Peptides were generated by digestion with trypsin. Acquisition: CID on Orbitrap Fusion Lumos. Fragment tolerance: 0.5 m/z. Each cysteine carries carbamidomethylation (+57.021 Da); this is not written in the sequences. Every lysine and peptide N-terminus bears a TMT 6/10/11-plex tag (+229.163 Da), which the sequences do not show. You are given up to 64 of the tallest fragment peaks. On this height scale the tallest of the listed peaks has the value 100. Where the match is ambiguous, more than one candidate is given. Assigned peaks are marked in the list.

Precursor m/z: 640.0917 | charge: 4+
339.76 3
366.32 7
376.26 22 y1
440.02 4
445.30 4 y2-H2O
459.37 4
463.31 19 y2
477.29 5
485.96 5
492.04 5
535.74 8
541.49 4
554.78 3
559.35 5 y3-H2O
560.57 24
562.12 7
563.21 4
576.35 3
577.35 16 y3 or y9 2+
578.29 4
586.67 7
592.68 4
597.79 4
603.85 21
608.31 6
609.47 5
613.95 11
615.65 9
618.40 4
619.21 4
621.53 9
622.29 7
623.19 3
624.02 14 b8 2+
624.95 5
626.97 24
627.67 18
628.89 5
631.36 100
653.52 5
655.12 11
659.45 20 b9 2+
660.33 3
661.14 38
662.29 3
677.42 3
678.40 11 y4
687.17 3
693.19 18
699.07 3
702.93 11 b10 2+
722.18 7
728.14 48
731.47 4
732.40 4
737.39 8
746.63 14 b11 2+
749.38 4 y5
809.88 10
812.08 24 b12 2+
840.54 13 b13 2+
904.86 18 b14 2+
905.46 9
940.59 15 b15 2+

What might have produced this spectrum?
GKGEDSTLASSMGEATNSK
ID confidence: 99%